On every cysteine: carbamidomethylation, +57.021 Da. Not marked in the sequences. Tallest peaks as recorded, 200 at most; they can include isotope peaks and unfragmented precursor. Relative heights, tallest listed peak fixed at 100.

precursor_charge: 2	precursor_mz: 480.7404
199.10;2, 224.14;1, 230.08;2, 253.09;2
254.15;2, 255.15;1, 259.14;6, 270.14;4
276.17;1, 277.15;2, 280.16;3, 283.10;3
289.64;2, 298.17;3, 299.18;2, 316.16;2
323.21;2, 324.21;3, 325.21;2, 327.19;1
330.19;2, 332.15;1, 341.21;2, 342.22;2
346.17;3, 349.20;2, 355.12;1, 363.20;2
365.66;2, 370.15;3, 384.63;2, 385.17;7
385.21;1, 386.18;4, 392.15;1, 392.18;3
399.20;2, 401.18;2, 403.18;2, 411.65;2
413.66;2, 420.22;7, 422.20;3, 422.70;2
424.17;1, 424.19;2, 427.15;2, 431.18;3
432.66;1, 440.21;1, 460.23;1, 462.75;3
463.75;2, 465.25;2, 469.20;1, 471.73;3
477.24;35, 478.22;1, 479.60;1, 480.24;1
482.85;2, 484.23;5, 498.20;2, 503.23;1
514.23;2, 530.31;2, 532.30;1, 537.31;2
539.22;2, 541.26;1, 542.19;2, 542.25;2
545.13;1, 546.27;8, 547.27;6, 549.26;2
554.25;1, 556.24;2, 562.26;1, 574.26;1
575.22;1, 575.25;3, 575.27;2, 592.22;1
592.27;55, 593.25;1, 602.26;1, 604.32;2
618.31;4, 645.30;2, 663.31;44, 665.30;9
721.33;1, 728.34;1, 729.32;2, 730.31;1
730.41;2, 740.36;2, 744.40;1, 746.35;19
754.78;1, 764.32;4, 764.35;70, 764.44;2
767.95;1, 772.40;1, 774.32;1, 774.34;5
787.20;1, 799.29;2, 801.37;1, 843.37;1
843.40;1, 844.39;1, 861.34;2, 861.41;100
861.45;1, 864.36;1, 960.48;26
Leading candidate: VPTAN(deam)GGSTR
Chance of being right: 0.99
Modifications: deamidation on N5; Calculated monoisotopic mass: 959.4672 Da; Share of listed intensity explained: 68%; Bonds covered: 8 of 9; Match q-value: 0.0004; Protein match: Cation/multidrug efflux pump AcrB (acrB, A0A0H3CCS3); Residues the ladder does not order: T9-R10
Matched peaks: 230.08 [N(deam)GG internal], 259.14 [y2-NH3], 270.14 [PTA internal], 276.17 [y2], 280.16 [b3-H2O], 298.17 [b3], 363.20 [y3], 385.17 [PTAN(deam) internal], 420.22 [y4], 422.20 [y9-H2O²⁺], 422.70 [y9-H2O²⁺ isotope], 477.24 [y5], 541.26 [b6], 574.26 [y6-H2O], 575.25 [y6-NH3], 592.27 [y6], 645.30 [y7-H2O], 663.31 [y7], 746.35 [y8-H2O], 764.35 [y8], 843.40 [y9-H2O], 861.41 [y9], 960.48 [parent]

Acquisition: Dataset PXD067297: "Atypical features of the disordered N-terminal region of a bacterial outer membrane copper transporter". Taxonomy: Caulobacter vibrioides NA1000. Recorded for this sample: strain: NA1000; medium: PYE. Enzyme: trypsin. Acquisition was done on timsTOF Pro.